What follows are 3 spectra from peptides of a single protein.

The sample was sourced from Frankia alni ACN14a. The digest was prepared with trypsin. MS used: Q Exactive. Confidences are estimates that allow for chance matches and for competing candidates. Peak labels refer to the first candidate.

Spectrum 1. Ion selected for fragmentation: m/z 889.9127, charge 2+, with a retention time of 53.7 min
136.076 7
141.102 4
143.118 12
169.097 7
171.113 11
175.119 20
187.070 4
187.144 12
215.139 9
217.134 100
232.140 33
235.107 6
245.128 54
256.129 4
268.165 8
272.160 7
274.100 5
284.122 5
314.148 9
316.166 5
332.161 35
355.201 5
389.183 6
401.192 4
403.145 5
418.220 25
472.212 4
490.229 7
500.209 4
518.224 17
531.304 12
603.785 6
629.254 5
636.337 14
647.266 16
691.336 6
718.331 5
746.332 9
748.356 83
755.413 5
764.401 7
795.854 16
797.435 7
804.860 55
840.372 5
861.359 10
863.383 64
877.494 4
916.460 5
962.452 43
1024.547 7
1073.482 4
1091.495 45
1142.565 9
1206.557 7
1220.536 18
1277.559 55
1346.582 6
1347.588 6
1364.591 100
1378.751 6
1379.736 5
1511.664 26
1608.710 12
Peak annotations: 141.102 (internal-AP-CO), 143.118 (a2), 169.097 (internal-AP), 171.113 (b2), 175.119 (y1), 187.070 (internal-GE), 217.134 (internal-PF-CO), 232.140 (y2), 235.107 (internal-FS), 245.128 (internal-PF), 268.165 (b3), 314.148 (internal-PFS-H2O), 316.166 (internal-APF), 332.161 (internal-PFS), 389.183 (internal-PFSG), 401.192 (y3-NH3), 403.145 (internal-SGEE), 418.220 (y3), 518.224 (internal-PFSGE), 531.304 (y4), 647.266 (internal-PFSGEE), 691.336 (y5), 748.356 (y6), 795.854 (y14-H2O++), 804.860 (y14++), 840.372 (y15++), 863.383 (y7), 962.452 (y8), 1073.482 (y9-H2O), 1091.495 (y9), 1220.536 (y10), 1277.559 (y11), 1346.582 (y12-H2O), 1347.588 (y12-H2O isotope), 1364.591 (y12), 1511.664 (y13), 1608.710 (y14)
Candidate: VAPFSGEEVDGC[Carbamidomethyl]LWGR
Confidence: 99%

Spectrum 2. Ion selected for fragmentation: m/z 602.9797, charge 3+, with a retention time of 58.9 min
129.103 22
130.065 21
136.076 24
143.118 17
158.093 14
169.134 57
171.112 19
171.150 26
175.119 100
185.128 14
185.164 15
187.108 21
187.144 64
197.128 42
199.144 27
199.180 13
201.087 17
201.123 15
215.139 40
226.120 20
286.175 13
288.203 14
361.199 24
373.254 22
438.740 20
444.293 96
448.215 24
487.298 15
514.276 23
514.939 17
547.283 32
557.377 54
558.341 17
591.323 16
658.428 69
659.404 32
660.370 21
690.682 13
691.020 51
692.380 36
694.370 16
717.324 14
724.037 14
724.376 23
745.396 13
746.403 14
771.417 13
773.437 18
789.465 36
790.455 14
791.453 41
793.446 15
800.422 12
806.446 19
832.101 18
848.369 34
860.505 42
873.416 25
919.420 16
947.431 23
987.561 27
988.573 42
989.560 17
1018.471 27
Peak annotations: 158.093 (y1-NH3), 175.119 (y1), 286.175 (internal-TLA), 373.254 (y3), 444.293 (y4), 557.377 (y5), 658.428 (y6), 717.324 (b7), 724.376 (y13-NH3++), 789.465 (y7), 848.369 (b8), 860.505 (y8), 947.431 (b9), 1018.471 (b10)
Candidate: GAVDMKDMVAMTLAVVR
Confidence: 99%

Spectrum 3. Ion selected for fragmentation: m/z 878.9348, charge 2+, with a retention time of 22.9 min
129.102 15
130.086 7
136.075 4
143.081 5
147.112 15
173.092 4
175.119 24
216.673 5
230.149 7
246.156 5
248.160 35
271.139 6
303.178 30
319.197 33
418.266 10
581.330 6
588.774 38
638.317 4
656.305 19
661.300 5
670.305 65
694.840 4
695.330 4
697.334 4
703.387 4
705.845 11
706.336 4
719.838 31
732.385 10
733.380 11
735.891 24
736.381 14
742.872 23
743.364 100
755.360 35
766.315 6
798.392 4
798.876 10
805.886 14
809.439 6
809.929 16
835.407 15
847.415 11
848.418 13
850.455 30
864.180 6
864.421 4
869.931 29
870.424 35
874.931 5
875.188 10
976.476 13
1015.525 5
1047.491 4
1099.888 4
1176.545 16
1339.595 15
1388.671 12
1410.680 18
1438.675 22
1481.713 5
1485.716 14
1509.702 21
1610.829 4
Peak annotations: 129.102 (y1-H2O), 130.086 (y1-NH3), 136.075 (imm. Y), 147.112 (y1), 173.092 (internal-AT), 230.149 (y2-H2O), 248.160 (y2), 319.197 (y3), 418.266 (y4), 581.330 (y5), 588.774 (b12++), 661.300 (b13-H2O++), 670.305 (b13++), 719.838 (b14++), 735.891 (y13++), 755.360 (b15++), 766.315 (b8), 805.886 (b16++), 869.931 (p-H2O++), 870.424 (p-NH3++), 976.476 (b10), 1047.491 (b11), 1176.545 (b12), 1339.595 (b13), 1410.680 (a14), 1438.675 (b14), 1481.713 (a15), 1509.702 (b15)
Candidate: GGGDGHERPIAEYVATK
Confidence: 99%

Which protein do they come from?
Peptidase (FRAAL2825, Q0RLY4).

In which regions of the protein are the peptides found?
GGGDGHERPIAEYVATK (26-42), VAPFSGEEVDGCLWGR (94-109), GAVDMKDMVAMTLAVVR (110-126).

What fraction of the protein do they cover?
A total of 50 of 434 residues (12%).